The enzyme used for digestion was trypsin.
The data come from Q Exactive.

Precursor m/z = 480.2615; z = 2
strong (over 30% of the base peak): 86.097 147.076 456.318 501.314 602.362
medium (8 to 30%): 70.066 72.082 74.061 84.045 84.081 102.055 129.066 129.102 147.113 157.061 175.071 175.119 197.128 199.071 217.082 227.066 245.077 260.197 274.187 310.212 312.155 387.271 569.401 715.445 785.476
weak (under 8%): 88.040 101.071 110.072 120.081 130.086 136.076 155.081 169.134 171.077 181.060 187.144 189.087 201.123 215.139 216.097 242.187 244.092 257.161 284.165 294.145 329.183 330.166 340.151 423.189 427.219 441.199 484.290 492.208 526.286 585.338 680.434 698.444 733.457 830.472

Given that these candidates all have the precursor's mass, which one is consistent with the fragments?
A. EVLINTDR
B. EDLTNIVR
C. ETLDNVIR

Final answer: B, EDLTNIVR.

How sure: 0.99
Peak assignments: immonium V (72.082); immonium T (74.061); immonium E-H2O (84.045); immonium L/I (86.097); immonium D (88.040); a1 (102.055); y1 (175.119); int. LT-CO (187.144); int. LT-H2O (197.128); int. LT (215.139); int. TN (216.097); a2 (217.082); b2-H2O (227.066); b2 (245.077); y2-NH3 (257.161); y2 (274.187); int. LTN (329.183); a3 (330.166); b3-H2O (340.151); y3 (387.271); b4-H2O (441.199); y4-NH3 (484.290); y4 (501.314); y5-NH3 (585.338); y5 (602.362); y6 (715.445); y7 (830.472)
Looks chimeric with: SSSELPVLK, 2+, precursor 480.28. Ions: y1 (147.113); b2 (175.071); y2 (260.197); y4 (456.318); y5 (569.401); y6 (698.444); y7 (785.476)